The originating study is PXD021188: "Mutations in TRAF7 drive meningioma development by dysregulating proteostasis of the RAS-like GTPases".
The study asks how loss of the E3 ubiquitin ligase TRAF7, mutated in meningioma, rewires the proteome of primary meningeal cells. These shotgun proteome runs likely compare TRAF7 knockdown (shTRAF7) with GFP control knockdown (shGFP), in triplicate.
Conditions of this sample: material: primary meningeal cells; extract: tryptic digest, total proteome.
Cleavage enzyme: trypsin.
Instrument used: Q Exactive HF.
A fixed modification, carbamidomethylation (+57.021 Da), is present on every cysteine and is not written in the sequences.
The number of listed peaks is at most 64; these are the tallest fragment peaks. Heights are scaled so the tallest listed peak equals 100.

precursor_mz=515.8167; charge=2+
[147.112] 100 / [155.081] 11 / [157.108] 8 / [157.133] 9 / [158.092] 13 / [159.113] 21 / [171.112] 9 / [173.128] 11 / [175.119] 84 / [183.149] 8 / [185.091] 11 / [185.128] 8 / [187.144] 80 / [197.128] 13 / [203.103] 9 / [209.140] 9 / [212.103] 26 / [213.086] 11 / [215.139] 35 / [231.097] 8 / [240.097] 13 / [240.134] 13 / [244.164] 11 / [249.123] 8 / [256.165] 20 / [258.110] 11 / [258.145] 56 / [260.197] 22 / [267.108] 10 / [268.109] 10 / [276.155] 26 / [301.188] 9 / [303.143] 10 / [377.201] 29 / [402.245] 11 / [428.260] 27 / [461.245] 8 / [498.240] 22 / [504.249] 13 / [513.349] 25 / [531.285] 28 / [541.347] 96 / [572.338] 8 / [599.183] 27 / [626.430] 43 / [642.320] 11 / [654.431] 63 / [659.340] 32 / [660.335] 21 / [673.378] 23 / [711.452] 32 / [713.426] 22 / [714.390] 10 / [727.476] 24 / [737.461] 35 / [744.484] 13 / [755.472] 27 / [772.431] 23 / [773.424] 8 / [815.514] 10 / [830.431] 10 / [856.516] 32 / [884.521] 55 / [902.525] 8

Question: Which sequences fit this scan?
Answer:
- RTVALLTEK | near certain

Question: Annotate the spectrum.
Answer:
147.112	y1
258.145	y2-H2O
276.155	y2
377.201	y3
428.260	b4
513.349	a5
541.347	b5
626.430	a6
654.431	b6
737.461	b7-H2O
755.472	b7
856.516	y8-H2O
884.521	b8

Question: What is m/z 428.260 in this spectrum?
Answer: m/z 428.260 is identified as b4, representing the first 4 residues (RTVA), charge 1+.

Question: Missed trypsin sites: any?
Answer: 1; cleavage was missed after R1.

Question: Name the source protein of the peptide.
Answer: Mitochondrial inner membrane m-AAA protease component AFG3L2 (AFG3L2, Q9Y4W6), residues 711 to 719.

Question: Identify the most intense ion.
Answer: The annotation at m/z 147.112 is y1, which stands for the last residue (K), charge 1+.